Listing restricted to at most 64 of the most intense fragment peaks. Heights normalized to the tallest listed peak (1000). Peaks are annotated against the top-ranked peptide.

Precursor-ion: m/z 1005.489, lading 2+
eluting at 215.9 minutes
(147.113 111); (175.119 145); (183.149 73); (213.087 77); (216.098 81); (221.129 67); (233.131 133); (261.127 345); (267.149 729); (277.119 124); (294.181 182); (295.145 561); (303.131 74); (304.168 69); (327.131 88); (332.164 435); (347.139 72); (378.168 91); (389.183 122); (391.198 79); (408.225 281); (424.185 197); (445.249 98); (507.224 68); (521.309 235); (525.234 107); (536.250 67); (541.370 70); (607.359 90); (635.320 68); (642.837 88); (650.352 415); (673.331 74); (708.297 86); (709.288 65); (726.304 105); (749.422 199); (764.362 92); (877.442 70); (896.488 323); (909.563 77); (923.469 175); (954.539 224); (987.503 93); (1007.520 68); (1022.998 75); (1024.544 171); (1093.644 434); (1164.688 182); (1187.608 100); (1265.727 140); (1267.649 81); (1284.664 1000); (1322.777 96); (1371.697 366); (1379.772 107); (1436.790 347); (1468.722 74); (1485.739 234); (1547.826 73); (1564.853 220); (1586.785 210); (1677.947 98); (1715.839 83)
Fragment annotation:
y1 +K	147.113
y2 +F	294.181
y3 +N	408.225
y4 +L	521.309
y5 +E	650.352
y6 +V	749.422
y7 +F	896.488
y8 +Q	1024.544
y9 +Y	1187.608
y10 +P	1284.664
y10^2+	642.837
y11 +S	1371.697
y12 +N	1485.739
y13 +T	1586.785
y14 +E	1715.839
b2 +FF	295.145
b3 +E	424.185
b4 +T	525.234
b6 +NS	726.304
y3-NH3	391.198
y8-NH3	1007.520
y10-NH3	1267.649
y12-NH3	1468.722
b4-H2O	507.224
b6-H2O	708.297
b6-NH3	709.288
a2	267.149
internal TN	216.098
internal FE	277.119
internal TNS	303.131
internal FET	378.168
internal PYQ	389.183
internal PYQF	536.250
internal PYQFV	635.320
internal PYQFVE	764.362
Best match: FFETNSPYQFVELNFK (confident)
Formula: C97H132N20O27; Theoretical neutral mass: 2008.9571 Da; Share of listed intensity explained: 62%; Cleavages seen: 14 of 15; Termini: one end was not made by the enzyme

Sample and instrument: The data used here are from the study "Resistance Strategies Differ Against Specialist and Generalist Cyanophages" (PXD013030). Recorded for this sample: organism: Synechococcus; treatment: cyanophage infection. Digestion enzyme: trypsin. Instrument and fragmentation method: Q Exactive, HCD.